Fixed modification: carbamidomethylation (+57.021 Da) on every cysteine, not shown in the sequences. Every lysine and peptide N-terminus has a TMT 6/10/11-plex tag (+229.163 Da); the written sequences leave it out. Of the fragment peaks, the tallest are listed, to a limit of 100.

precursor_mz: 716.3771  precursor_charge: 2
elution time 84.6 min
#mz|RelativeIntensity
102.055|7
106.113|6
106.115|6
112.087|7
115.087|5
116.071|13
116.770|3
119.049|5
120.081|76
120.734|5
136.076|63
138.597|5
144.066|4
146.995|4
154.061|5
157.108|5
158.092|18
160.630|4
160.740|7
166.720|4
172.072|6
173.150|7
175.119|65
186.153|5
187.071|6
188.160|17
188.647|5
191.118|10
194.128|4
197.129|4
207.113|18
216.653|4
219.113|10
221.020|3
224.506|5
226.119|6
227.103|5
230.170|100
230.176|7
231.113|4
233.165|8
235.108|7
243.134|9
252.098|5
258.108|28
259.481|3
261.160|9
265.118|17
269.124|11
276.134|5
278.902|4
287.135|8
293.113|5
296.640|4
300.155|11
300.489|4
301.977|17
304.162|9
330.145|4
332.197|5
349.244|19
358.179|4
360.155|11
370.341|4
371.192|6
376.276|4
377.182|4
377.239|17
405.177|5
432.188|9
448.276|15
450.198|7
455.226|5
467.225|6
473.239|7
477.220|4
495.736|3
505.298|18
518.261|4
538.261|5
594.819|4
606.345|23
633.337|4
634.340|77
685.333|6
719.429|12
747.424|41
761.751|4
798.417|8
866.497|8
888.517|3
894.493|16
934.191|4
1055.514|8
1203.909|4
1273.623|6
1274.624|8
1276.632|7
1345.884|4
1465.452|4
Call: FAGELFAYER
Match probability: 99%
Monoisotopic mass: 1430.7397 Da
Error: -0.0 ppm
Bonds covered: 9 of 9
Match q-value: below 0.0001
Precursor neutral mass: 1430.740 Da
Assignments: 102.055 [immonium E], 112.087 [immonium R-NH3], 120.081 [immonium F], 136.076 [immonium Y], 157.108 [y1-H2O], 158.092 [y1-NH3], 175.119 [y1], 187.071 [int(GE)], 191.118 [int(FA-CO)], 207.113 [int(AY-CO)], 219.113 [int(FA)], 230.170 [tag ion], 233.165 [int(LF-CO)], 235.108 [int(AY)], 243.134 [int(EL)], 258.108 [int(AGE)], 261.160 [int(LF)], 265.118 [int(YE-CO)], 287.135 [y2-NH3], 293.113 [int(YE)], 300.155 [int(GEL)], 304.162 [y2], 332.197 [int(LFA)], 349.244 [a1], 371.192 [int(AGEL)], 377.239 [b1], 448.276 [b2], 450.198 [y3-NH3], 455.226 [y7-H2O²⁺], 467.225 [y3], 505.298 [b3], 538.261 [y4], 606.345 [a4], 634.340 [b4], 685.333 [y5], 719.429 [a5], 747.424 [b5], 798.417 [y6], 866.497 [a6], 894.493 [b6], 1055.514 [y9]

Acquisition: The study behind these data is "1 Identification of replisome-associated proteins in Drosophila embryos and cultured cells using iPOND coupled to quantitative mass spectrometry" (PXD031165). Species of origin: Drosophila melanogaster. The sample: material: whole embryos; time: 3-5 h after egg laying (post-MZT); extract: iPOND streptavidin pull-down of EdU-labelled nascent chromatin; multiplexed conditions: EdU pulse and thymidine chase replicates. Protein cleavage by trypsin. Fragmentation used: HCD.